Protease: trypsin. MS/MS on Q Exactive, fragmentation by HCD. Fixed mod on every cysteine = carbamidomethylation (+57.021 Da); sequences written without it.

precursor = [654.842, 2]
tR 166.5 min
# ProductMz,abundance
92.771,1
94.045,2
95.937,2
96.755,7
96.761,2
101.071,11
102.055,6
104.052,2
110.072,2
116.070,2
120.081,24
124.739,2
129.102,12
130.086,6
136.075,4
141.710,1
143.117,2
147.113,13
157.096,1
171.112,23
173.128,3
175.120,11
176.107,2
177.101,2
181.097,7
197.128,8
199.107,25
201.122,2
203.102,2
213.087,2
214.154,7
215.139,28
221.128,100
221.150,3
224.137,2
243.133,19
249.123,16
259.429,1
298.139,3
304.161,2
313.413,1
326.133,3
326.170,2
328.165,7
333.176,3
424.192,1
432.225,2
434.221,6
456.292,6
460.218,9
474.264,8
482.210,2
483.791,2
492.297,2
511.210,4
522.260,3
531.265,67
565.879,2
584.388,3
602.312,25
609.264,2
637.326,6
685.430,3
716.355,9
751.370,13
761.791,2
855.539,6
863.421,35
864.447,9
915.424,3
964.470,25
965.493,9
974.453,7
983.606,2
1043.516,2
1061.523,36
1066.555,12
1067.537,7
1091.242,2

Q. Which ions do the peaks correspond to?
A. 175.120 -> y1 +R, 304.161 -> y2 +E, 474.264 -> y4 +GL, 637.326 -> y5 +Y, 751.370 -> y6 +N, 864.447 -> y7 +L, 965.493 -> y8 +T, 1066.555 -> y9 +T, 243.133 -> b2 +LE, 326.170 -> b3-H2O, 215.139 -> a2, 102.055 -> E immonium, 136.075 -> Y immonium

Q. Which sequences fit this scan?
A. {"LETTLNYGLER": "99%"}
Likely co-fragmented peptide: TFPTFNPATGEK, 2+, precursor 655.32. Ions: 147.113 -> y1, 249.123 -> b2, 333.176 -> y3, 434.221 -> y4, 602.312 -> y6, 716.355 -> y7, 863.421 -> y8, 964.470 -> y9, 1061.523 -> y10